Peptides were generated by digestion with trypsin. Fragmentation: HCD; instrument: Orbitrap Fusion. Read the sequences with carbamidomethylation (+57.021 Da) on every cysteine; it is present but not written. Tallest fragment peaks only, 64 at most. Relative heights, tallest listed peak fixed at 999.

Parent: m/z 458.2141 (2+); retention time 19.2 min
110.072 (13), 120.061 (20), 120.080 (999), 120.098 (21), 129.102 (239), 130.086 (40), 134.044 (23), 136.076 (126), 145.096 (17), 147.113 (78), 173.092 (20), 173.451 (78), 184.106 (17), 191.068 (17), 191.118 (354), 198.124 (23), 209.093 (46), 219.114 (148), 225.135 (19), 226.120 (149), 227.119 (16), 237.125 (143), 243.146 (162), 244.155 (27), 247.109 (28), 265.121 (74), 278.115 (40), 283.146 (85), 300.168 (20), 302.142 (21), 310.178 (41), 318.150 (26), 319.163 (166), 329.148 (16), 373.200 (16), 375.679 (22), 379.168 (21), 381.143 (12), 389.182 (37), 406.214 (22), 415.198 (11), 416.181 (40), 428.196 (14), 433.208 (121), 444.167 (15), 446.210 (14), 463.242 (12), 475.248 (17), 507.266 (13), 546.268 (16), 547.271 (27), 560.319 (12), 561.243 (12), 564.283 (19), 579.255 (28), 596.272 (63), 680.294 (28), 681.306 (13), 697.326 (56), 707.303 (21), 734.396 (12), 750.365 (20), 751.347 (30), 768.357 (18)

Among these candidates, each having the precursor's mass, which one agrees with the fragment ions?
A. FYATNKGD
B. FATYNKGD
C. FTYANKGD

Select B (FATYNKGD). Matched b and y ion counts: 5 for A, 8 for B and 5 for C.

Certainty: 99%
Peak labels:
| m/z | ion |
|---|---|
| 120.080 | immonium F |
| 134.044 | y1+ |
| 136.076 | immonium Y |
| 173.092 | int. AT |
| 191.068 | y2+ |
| 191.118 | a2+ |
| 219.114 | b2+ |
| 237.125 | int. TY-CO |
| 243.146 | int. NK |
| 247.109 | int. TY-H2O |
| 265.121 | int. TY |
| 278.115 | int. YN |
| 300.168 | int. NKG |
| 302.142 | y3-NH3+ |
| 319.163 | y3+ |
| 375.679 | y7-H2O++ |
| 406.214 | int. YNK |
| 415.198 | y4-H2O+ |
| 416.181 | y4-NH3+ |
| 433.208 | y4+ |
| 579.255 | b5-H2O+ |
| 596.272 | y5+ |
| 680.294 | y6-NH3+ |
| 697.326 | y6+ |
| 768.357 | y7+ |